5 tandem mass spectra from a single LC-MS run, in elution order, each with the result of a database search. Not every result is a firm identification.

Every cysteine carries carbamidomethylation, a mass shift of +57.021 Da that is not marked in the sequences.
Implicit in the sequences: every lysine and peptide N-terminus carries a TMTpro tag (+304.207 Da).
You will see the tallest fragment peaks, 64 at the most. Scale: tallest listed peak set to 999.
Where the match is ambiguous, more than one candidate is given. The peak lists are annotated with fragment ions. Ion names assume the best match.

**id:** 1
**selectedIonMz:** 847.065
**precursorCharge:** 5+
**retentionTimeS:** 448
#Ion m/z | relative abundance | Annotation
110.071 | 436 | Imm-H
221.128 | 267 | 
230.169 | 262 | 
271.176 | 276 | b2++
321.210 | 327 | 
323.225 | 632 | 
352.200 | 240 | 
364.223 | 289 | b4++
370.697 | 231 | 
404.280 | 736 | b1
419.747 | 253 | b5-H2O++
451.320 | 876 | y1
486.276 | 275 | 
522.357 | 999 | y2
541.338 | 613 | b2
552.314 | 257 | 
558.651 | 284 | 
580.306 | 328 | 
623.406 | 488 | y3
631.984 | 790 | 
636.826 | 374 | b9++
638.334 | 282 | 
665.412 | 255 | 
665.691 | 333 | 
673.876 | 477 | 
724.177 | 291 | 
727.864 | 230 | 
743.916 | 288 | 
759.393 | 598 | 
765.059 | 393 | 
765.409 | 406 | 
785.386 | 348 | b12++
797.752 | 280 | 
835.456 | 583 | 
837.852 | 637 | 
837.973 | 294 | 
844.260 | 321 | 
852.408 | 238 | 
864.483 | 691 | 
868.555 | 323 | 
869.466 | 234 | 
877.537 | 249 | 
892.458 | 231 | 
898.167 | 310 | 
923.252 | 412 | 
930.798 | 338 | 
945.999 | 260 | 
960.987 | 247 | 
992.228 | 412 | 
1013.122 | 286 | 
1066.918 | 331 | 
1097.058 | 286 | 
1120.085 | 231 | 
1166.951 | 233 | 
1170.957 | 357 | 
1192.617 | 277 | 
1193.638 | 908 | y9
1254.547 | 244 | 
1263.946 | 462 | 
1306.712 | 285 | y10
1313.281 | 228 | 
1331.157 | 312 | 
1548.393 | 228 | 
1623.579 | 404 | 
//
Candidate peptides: {"VHVSEEGTEPEAM[Oxidation]LQVLGPKPALPAGTEDTAK as its M+1 isotope": "about even, 60%", "VHVSEEGTEPEAMLQVLGP[Oxidation]KPALPAGTEDTAK as its M+1 isotope": "less likely, 15%", "VHVSEEGTEPEAMLQVLGPKP[Oxidation]ALPAGTEDTAK as its M+1 isotope": "less likely, 15%"}
These differ only in where the modification sits.
Species: Homo sapiens

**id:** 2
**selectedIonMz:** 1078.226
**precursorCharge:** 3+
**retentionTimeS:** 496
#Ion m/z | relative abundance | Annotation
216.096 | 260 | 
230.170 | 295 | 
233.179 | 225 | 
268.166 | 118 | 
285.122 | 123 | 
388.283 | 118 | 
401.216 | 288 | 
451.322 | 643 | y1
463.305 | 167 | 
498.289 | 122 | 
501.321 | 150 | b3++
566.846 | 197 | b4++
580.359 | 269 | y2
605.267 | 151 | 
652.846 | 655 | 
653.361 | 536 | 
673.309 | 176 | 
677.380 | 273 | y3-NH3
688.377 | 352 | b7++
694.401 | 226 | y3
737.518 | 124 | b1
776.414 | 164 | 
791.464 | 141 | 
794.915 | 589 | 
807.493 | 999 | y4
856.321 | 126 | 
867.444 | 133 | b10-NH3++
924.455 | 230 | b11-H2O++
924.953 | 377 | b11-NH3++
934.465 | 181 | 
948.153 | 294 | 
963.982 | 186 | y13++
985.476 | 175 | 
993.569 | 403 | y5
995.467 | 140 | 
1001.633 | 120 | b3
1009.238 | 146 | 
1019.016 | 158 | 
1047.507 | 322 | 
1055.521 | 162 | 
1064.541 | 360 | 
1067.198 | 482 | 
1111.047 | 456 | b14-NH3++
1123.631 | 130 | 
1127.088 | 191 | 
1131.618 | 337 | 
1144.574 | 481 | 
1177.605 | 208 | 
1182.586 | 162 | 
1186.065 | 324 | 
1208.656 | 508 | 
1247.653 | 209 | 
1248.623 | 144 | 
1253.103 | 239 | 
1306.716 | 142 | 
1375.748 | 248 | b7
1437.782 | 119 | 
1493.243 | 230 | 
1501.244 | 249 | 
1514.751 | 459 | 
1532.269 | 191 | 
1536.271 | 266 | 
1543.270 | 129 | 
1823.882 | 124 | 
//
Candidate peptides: {"KYTMGDAPDYDRSQ[Deamidated]WLNEK as its M+2 isotope": "highly likely, 85%"}
Intensity explained: 32%
Order taken from the database: Y2-T3, G5-D6, P8-Q14

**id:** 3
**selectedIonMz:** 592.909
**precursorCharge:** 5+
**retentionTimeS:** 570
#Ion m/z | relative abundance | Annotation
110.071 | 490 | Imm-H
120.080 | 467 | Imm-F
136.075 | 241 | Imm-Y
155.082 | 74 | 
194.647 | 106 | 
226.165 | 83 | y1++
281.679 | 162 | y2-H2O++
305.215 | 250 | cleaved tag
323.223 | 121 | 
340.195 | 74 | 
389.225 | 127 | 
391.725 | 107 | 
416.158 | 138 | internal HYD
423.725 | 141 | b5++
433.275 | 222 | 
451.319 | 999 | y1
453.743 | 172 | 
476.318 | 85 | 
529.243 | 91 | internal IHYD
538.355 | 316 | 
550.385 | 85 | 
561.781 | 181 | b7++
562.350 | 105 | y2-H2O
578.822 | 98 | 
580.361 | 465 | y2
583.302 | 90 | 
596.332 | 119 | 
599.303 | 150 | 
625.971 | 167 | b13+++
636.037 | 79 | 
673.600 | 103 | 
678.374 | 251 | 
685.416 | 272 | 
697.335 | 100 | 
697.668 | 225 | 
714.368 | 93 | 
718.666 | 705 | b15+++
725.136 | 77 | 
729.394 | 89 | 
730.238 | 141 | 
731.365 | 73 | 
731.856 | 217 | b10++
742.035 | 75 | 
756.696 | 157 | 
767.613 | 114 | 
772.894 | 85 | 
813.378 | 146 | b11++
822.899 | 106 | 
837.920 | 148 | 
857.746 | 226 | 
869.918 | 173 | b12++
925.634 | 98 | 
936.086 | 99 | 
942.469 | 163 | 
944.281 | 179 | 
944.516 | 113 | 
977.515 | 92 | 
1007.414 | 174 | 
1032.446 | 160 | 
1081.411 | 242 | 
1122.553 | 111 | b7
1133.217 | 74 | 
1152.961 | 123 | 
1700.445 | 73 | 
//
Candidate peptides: {"VAM[Oxidation]SHFEPNEYIHYDLLEK as its M+1 isotope": "almost certain, 98%"}
Intensity explained: 47%
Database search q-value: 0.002
Species: Homo sapiens
Order taken from the database: V1-H5, F6-E7, P8-E10, Y14-D15

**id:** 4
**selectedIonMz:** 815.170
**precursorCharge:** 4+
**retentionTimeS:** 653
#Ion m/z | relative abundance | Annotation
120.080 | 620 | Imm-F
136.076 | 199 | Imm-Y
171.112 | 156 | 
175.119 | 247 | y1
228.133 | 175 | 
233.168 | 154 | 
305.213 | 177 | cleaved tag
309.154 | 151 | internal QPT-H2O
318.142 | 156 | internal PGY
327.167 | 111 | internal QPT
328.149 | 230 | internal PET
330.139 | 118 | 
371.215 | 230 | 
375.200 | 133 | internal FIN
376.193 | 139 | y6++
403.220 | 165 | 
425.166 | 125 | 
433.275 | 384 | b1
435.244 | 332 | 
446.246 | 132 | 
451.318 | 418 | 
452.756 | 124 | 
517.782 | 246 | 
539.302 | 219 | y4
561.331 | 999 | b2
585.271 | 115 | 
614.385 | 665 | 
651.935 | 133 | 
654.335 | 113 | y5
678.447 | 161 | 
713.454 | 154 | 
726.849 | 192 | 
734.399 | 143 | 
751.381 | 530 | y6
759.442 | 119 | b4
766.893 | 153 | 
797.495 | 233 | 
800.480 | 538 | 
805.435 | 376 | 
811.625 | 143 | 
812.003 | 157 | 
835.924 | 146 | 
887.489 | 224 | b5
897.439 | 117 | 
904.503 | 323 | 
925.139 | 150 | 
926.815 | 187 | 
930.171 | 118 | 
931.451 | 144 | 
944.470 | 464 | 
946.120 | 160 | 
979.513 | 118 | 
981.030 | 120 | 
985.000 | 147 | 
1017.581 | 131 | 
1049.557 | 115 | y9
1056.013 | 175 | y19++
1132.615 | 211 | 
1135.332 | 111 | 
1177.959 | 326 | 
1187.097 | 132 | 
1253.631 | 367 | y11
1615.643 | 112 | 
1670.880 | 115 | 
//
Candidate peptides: {"QQPTQFINPETPGYVGFANLPN[Deamidated]QVHR": "highly likely, 90%"}
Intensity explained: 38%
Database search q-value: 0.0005
Species: Homo sapiens
Order taken from the database: P3-T4, F6-I7, N8-V15, G16-F17, A18-L20, Q23-H25

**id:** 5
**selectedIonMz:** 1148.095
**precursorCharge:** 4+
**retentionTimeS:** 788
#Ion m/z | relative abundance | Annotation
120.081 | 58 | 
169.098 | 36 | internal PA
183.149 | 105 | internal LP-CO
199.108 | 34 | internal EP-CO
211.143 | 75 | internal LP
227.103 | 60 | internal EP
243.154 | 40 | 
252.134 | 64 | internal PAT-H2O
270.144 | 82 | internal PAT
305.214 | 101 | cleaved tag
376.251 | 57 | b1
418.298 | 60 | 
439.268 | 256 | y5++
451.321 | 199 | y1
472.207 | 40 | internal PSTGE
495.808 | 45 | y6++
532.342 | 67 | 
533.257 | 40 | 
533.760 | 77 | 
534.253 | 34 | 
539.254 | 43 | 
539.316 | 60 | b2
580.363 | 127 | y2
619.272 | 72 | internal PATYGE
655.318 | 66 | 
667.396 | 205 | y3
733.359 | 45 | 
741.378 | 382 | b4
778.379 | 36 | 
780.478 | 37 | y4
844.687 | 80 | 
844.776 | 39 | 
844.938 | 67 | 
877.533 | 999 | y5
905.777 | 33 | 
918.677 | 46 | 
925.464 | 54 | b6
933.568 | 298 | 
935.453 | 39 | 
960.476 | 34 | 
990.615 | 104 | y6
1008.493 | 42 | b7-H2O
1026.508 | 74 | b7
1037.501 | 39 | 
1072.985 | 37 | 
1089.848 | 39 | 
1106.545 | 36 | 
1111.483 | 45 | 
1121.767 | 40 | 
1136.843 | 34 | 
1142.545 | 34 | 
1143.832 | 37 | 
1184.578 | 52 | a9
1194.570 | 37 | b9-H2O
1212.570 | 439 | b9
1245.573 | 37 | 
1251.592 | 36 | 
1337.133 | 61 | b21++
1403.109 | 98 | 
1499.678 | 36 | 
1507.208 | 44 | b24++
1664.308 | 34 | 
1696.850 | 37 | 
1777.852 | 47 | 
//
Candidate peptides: {"AYSDPSTGEPATYGELQ[Deamidated]QRCRPDQLTGLSLLPLSEK as its M+2 isotope": "about even, 40%", "AYSDPSTGEPATYGELQQ[Deamidated]RCRPDQLTGLSLLPLSEK as its M+2 isotope": "about even, 40%", "AYSDPSTGEPATYGELQQRCRPDQ[Deamidated]LTGLSLLPLSEK as its M+2 isotope": "less likely, 5%"}
Species: Homo sapiens

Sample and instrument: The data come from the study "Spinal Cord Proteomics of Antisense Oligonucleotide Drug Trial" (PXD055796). Origin (species): Homo sapiens. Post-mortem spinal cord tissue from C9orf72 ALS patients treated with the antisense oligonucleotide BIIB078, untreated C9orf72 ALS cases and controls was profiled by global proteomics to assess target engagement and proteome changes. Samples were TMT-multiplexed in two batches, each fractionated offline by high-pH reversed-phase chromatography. The sample: run type: fraction series; material: spinal cord tissue; extract: high-pH reversed-phase peptide fraction; fraction: 86. The enzyme used for digestion was trypsin. Data were collected with HCD fragmentation on Orbitrap Astral.